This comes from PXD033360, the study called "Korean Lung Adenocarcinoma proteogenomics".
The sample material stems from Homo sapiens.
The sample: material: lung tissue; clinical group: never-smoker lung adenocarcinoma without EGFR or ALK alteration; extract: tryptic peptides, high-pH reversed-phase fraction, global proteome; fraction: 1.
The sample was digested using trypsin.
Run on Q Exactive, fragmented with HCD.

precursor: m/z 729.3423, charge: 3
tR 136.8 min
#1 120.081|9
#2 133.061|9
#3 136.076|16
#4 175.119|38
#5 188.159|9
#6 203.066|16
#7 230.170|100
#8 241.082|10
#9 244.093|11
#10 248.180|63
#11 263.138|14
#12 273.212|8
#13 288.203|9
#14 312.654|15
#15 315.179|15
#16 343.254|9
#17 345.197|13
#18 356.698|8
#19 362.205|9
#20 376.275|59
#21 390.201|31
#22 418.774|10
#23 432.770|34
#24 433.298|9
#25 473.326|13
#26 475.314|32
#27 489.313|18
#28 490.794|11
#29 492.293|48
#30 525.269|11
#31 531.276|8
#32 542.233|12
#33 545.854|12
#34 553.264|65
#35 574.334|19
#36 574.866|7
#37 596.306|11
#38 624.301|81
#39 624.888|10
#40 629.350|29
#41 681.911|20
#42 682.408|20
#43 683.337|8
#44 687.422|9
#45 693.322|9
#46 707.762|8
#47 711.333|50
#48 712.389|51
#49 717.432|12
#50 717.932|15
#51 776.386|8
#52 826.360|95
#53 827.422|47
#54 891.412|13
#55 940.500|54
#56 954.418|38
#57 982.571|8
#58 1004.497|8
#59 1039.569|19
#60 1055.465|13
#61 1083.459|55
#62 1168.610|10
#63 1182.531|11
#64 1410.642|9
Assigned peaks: y1 at 175.119 | y2 at 288.203 | y4 at 492.293 | y5 at 629.350 | y5(2+) at 315.179 | y6 at 776.386 | y7 at 891.412 | y8 at 1004.497 | b1 at 390.201 | b2 at 553.264 | b3 at 624.301 | b4 at 711.333 | b5 at 826.360 | b6 at 954.418 | b7 at 1083.459 | b8 at 1182.531 | b10 at 1410.642 | y6-CH4SO at 712.389 | y8-CH4SO at 940.500 | y9-CH4SO at 1039.569 | y10-CH4SO at 1168.610 | b4-H2O at 693.322 | a1 at 362.205 | a2 at 525.269 | a3 at 596.306 | a4 at 683.337 | a7 at 1055.465 | int(SD) at 203.066 | int(DQ) at 244.093 | F immonium at 120.081 | Y immonium at 136.076 | cleaved tag at 230.170
Leading candidate: (tmt)-C(cam)YASDQEVLDM(ox)HGFLR (prob. 99%)
Mods: a TMT 6/10/11-plex tag on the N-terminus, carbamidomethylation on C1 and oxidation on M11; Elemental formula: C91[13C]4H145N24[15N]O30S2; Calculated monoisotopic mass: 2185.0135 Da; Mass error: -3.9 ppm; Cleavages seen: 14 of 15; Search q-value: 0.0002; Protein's organism: Homo sapiens; Order not shown by the fragments: G13-F14